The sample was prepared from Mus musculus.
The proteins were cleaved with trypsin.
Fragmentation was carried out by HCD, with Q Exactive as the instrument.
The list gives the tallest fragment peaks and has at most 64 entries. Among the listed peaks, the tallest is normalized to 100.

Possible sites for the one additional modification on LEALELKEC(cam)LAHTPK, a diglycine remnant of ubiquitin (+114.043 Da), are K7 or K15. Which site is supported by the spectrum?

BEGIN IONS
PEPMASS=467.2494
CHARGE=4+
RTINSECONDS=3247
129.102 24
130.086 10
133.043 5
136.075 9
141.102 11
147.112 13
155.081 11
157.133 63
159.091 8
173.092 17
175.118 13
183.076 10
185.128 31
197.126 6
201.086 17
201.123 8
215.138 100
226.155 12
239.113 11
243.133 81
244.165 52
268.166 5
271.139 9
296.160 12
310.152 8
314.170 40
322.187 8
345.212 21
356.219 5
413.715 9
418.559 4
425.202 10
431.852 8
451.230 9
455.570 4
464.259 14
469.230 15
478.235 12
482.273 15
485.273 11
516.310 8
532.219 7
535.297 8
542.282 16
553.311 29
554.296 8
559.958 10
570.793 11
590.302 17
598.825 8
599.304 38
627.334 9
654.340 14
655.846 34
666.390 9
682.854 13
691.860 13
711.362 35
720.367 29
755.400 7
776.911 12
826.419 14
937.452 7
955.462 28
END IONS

The site is K7, that is, LEALELK(gg)EC(cam)LAHTPK. When tested against y2 at 244.165, y5 at 553.311 and y8 at 955.462, the placement at K7 holds and the placement at K15 does not.

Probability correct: 99%
Peaks accounted for:
y1 +K 147.112
y2 +P 244.165
y3 +T 345.212
y4 +H 482.273
y5 +A 553.311
y6 +L 666.390
y7 +C(cam) 826.419
y7(2+) 413.715
y8 +E 955.462
y8(2+) 478.235
y9(2+) +K(gg) 599.304
y10(2+) +L 655.846
y11(2+) +E 720.367
y12(2+) +L 776.911
b2 +LE 243.133
b3 +A 314.170
y1-H2O 129.102
y1-NH3 130.086
y2-H2O 226.155
y4-H2O 464.259
y5-H2O 535.297
y8-H2O 937.452
y8-H2O(2+) 469.230
y9-H2O(2+) 590.302
y11-H2O(2+) 711.362
b3-H2O 296.160
a2 215.138
int. AL-CO 157.133
int. EA-CO 173.092
int. EA-H2O 183.076
int. AL 185.128
int. EA 201.086
int. HT 239.113
int. AHT 310.152
int. LAH 322.187
int. LEL 356.219
int. ELK(gg) 485.273
int. K(gg)EC(cam) 532.219
imm(C(cam)) 133.043